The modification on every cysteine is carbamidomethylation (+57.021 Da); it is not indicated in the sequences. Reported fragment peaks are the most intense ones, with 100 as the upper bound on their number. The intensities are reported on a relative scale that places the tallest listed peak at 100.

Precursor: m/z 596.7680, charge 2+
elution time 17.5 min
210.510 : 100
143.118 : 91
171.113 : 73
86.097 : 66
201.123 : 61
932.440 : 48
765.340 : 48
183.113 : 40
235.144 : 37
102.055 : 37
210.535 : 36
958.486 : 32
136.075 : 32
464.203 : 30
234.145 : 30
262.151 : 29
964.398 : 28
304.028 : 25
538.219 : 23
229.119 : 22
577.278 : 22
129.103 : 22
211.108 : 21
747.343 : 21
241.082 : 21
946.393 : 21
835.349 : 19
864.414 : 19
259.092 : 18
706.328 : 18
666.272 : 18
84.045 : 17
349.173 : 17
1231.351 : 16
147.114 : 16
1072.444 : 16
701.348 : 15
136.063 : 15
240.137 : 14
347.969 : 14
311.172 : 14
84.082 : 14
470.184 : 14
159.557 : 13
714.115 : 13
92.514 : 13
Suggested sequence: EVEEELDDSK
ID confidence: fairly high, 90%
Runners-up: none
Modifications: none | Explained intensity: 28% | Bond coverage: 6 of 9 | Protein: Uncharacterized protein (TGME49_314070, A0A125YWT0) | Protein's organism: Toxoplasma gondii
Interpreted peaks: imm E-H2O (84.045), imm K-NH3 (84.082), imm L/I (86.097), a1 (102.055), y1-H2O (129.103), y1 (147.114), a2 (201.123), b2-H2O (211.108), b2 (229.119), y2 (234.145), y3 (349.173), y4 (464.203), y6 (706.328)

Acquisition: Sample species: Toxoplasma gondii. Proteins were subjected to digestion with trypsin. Data acquired on Q Exactive HF.